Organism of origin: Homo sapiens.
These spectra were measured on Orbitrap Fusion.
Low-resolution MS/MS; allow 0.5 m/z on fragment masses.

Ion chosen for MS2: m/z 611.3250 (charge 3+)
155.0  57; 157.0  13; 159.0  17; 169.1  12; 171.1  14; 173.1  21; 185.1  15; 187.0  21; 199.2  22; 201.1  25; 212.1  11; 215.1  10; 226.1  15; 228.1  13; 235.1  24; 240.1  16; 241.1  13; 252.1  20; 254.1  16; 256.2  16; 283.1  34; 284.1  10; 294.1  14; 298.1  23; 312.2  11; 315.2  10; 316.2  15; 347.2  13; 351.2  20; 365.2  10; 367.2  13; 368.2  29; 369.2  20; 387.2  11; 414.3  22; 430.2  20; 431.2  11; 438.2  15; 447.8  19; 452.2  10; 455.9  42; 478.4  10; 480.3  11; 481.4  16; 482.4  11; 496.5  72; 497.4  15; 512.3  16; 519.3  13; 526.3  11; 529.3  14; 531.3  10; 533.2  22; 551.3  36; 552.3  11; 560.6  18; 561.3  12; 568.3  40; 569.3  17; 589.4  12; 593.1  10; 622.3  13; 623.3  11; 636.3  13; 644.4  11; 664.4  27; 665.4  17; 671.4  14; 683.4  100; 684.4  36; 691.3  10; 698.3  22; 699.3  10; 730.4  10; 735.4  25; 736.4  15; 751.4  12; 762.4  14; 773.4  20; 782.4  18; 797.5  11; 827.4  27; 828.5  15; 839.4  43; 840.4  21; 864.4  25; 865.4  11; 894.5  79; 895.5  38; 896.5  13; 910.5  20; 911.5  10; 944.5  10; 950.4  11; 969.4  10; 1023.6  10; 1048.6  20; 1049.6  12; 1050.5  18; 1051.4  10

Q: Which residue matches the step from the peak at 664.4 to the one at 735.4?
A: The step is 71.0; alanine (A) has residue mass 71.0 and matches it.

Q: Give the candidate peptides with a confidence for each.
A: ADDK(+8)LIAEEGVDSLNVK(+8)
How sure: secure

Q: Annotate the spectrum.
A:
| m/z | ion |
|---|---|
| 155.0 | y1 |
| 159.0 | a2 |
| 187.0 | b2 |
| 254.1 | y2 |
| 351.2 | y3-NH3 |
| 368.2 | y3 |
| 438.2 | b4 |
| 481.4 | y4 |
| 533.2 | b5-H2O |
| 551.3 | b5 |
| 552.3 | b5 iso1 |
| 568.3 | y5 |
| 569.3 | y5 iso1 |
| 664.4 | b6 |
| 683.4 | y6 |
| 684.4 | y6 iso1 |
| 735.4 | b7 |
| 736.4 | b7 iso1 |
| 782.4 | y7 |
| 839.4 | y8 or b16++ |
| 864.4 | b8 |
| 865.4 | b8 iso1 |
| 1050.5 | b10 |
| 1051.4 | b10 iso1 |

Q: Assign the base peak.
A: m/z 683.4 is y6: the last 6 residues (DSLNVK), charge 1+.